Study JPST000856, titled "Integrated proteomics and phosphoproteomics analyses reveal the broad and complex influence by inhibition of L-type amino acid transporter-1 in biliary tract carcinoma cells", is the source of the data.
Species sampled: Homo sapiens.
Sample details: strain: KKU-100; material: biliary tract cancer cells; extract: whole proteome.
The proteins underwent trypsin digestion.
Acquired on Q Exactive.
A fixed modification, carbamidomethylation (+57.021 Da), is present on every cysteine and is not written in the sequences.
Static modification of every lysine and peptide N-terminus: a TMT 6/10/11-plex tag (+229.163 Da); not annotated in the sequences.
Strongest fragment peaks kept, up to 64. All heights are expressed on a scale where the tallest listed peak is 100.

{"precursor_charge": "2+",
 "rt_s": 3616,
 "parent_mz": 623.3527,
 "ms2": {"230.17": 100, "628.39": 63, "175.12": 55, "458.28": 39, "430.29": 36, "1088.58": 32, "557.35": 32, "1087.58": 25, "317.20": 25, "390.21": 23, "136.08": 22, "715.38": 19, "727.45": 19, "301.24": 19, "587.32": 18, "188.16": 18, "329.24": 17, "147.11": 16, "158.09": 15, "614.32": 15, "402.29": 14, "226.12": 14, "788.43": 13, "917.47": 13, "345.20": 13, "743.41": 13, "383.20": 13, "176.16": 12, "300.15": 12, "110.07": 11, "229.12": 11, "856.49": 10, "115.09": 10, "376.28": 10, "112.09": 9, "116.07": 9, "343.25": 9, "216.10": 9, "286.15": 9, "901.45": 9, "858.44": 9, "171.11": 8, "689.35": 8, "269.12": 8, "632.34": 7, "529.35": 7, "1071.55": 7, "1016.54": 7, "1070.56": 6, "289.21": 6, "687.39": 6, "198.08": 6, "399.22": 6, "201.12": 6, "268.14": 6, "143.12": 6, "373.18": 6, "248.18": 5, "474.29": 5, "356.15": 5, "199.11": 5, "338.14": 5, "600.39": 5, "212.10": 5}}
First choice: VEVAVESQR
ID confidence: firm, 99%
Elemental formula: C50[13C]4H93N14[15N]O18
Mass error: -1.5 ppm
Bonds covered: 7 of 8
Protein match: GrpE protein homolog 2, mitochondrial (GRPEL2, Q8TAA5)
Taxon: Homo sapiens
Observed mass: 1244.691 Da
Peak assignments:
mz,ion
175.12,y1
390.21,y3
689.35,y6
788.43,y7
917.47,y8
329.24,b1
458.28,b2
557.35,b3
628.39,b4
727.45,b5
856.49,b6
158.09,y1-NH3
286.15,y2-NH3
373.18,y3-NH3
301.24,a1
430.29,a2
529.35,a3
600.39,a4
300.15,EVA internal
399.22,EVAV internal
112.09,immonium R-NH3
230.17,tag ion